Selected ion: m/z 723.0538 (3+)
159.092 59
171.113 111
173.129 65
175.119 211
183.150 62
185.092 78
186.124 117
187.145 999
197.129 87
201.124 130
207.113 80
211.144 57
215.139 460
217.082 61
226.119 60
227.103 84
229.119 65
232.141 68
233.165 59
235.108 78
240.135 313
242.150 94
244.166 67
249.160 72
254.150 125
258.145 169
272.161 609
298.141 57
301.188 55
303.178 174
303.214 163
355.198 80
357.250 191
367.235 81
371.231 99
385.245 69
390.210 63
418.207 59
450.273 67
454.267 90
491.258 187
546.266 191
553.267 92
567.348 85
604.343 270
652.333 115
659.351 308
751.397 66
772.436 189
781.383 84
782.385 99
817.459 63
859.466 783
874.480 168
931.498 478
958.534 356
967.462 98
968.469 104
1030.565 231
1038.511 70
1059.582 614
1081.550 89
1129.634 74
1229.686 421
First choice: GSILDPSPEAAVVGGNVLTSQR
Confidence in the match: 99%
Molecular formula: C92H155N27O33 | Monoisotopic mass: 2166.1281 Da | Matched intensity: 27% | Backbone bonds with an ion: 12 of 21 | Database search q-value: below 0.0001 | Species: Mus musculus | Observed mass: 2166.140 Da | Order not shown by the fragments: G1-I3, D5-A11, N16-V17
Fragment ions: 175.119 y(1); 303.178 y(2); 390.210 y(3); 491.258 y(4); 604.343 y(5); 817.459 y(7); 874.480 y(8); 931.498 y(9); 1030.565 y(10); 1129.634 y(11); 258.145 b(3); 371.231 b(4); 1038.511 b(11); 240.135 b(3)-H2O; 652.333 b(7)-H2O; 242.150 internal AAV; 298.141 internal PEA; 553.267 internal PSPEAA

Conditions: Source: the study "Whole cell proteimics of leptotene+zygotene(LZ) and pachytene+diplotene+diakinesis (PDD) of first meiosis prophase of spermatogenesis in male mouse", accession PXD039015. The biological source of the sample is Mus musculus. Protease for the digest: trypsin. These are HCD spectra acquired on Q Exactive Plus.